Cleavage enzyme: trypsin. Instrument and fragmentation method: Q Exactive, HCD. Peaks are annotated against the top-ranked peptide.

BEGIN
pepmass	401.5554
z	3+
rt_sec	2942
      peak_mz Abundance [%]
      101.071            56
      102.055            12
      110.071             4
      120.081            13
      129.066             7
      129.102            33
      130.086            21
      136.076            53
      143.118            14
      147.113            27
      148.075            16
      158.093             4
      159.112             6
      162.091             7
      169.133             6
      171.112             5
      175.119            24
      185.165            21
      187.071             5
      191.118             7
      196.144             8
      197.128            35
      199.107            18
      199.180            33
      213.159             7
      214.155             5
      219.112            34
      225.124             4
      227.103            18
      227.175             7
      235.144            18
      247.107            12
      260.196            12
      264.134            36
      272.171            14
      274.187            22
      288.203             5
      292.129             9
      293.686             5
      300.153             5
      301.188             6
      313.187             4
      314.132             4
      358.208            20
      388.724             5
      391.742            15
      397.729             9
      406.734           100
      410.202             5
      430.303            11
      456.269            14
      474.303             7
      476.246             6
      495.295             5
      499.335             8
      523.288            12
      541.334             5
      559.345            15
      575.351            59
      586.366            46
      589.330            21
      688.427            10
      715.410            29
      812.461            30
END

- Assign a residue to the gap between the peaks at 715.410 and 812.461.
  Observed 97.051, residue mass 97.053, matched to proline (P).

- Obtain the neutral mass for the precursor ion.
  Result 1201.644 Da; calc: (m/z − 1.00728) × 3.

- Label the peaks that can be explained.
  175.12 → y1
272.17 → y2
499.34 → y4
586.37 → y5
293.69 → y5++
715.41 → y6
358.21 → y6++
812.46 → y7
406.73 → y7++
456.27 → y8++
129.07 → b1
292.13 → b2
158.09 → y1-NH3
397.73 → y7-H2O++
101.07 → a1
264.13 → a2
169.13 → internal-VP-CO
197.13 → internal-VP
199.11 → internal-PE-CO
227.10 → internal-PE
314.13 → internal-PES
102.06 → immonium E
136.08 → immonium Y

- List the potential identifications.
  [Carbamidomethyl]-AYVPESVKPR
Estimated probability: 85%
Also possible: none of these [15%]

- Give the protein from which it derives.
  Uncharacterized protein (D9Q98_001600, A0A9D4TUM8), residues 35 to 44.